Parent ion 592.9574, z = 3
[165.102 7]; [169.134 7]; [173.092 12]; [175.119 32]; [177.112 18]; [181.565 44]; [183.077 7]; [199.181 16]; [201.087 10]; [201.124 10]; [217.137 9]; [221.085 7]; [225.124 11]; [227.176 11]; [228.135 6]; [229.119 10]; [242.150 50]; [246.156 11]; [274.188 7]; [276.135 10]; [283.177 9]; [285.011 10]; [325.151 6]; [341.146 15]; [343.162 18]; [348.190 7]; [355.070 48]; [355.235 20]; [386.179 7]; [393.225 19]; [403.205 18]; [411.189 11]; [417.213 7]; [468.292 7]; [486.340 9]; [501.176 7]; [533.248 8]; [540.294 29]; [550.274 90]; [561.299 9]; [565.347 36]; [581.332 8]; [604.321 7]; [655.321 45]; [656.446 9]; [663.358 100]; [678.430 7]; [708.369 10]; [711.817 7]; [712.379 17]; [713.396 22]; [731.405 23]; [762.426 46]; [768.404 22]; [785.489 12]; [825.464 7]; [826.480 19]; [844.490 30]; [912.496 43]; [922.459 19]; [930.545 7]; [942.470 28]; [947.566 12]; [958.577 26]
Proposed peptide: LQLPENC[Carbamidomethyl]C[Carbamidomethyl]VIFNNR, 99%
Modifications: carbamidomethylation on C7 and carbamidomethylation on C8
Monoisotopic mass: 1775.8447 Da
Error: +3.2 ppm
Intensity explained: 36%
From protein: Probable oxidoreductase AIM17 (AIM17, P23180)
Residues: 411-424
Identified fragments: 175.119: y1; 225.124: b2-17; 242.150: b2; 341.146: PEN internal; 355.235: b3; 386.179: y3-17; 403.205: y3; 501.176: PENC[Carbamidomethyl] internal; 533.248: y4-17; 550.274: y4; 581.332: b5; 663.358: y5; 711.817: y11^2; 762.426: y6; 922.459: y7

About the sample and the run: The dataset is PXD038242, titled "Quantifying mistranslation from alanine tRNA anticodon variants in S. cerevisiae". Derived from Saccharomyces cerevisiae. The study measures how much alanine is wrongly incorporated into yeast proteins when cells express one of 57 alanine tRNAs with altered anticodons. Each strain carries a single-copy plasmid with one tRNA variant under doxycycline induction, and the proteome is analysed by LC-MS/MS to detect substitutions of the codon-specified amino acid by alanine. Experimental condition: material: cells; medium: medium lacking leucine and uracil. Digestion of the proteins employed trypsin. The fragmentation method was HCD, and the measurements were made on Orbitrap Eclipse.